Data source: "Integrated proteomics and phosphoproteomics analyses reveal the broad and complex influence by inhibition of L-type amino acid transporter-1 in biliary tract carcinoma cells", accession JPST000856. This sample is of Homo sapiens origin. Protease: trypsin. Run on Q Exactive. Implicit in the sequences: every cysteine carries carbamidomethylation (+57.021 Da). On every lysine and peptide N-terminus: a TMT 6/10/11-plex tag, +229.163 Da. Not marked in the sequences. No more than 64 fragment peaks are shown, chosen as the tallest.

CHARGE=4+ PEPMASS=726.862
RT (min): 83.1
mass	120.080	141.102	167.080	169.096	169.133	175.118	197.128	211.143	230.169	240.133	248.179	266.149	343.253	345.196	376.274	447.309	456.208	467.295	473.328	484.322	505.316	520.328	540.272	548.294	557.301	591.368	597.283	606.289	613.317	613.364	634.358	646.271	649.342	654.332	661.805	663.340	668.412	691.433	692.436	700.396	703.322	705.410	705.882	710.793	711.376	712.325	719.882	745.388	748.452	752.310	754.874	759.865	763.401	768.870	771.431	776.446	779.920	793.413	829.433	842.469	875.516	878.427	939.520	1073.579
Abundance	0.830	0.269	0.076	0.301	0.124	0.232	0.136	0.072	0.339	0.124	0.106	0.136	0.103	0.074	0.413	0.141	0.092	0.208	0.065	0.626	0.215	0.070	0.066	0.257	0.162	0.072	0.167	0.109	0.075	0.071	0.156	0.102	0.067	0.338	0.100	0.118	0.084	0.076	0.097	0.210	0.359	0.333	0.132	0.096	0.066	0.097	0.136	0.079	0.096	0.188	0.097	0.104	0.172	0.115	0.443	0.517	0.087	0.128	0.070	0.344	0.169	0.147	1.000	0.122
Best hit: RRGS[+79.9663]SGS[+79.9663]VDETLFALPAASEPVIR
Reliability: 0.35
Not ruled out: RRGS[+79.9663]S[+79.9663]GSVDETLFALPAASEPVIR (prob. 0.30); RRGSS[+79.9663]GS[+79.9663]VDETLFALPAASEPVIR (prob. 0.30)
The site of the modification is ambiguous.
From protein: Reticulon-4 (RTN4, Q9NQC3); Residues: 178-201; Taxon: Homo sapiens
Fragment matches (first sequence): 120.080 = immonium F | 141.102 = int. PA-CO | 169.096 = int. PA | 169.133 = int. PV-CO | 175.118 = y1 | 197.128 = int. PV | 211.143 = int. LP | 230.169 = whole tag | 240.133 = int. PAA | 456.208 = int. PAASE | 467.295 = y4-NH3 | 484.322 = y4 | 597.283 = b9-H3PO4^2 | 613.364 = y5 | 646.271 = b9^2 | 661.805 = b10-H3PO4^2 | 668.412 = b4-H3PO4 | 700.396 = y6 | 710.793 = b10^2 | 712.325 = b11-H3PO4^2 | 752.310 = b11-H2O^2 | 768.870 = b12-H3PO4^2 | 771.431 = y7 | 842.469 = y8 | 939.520 = y9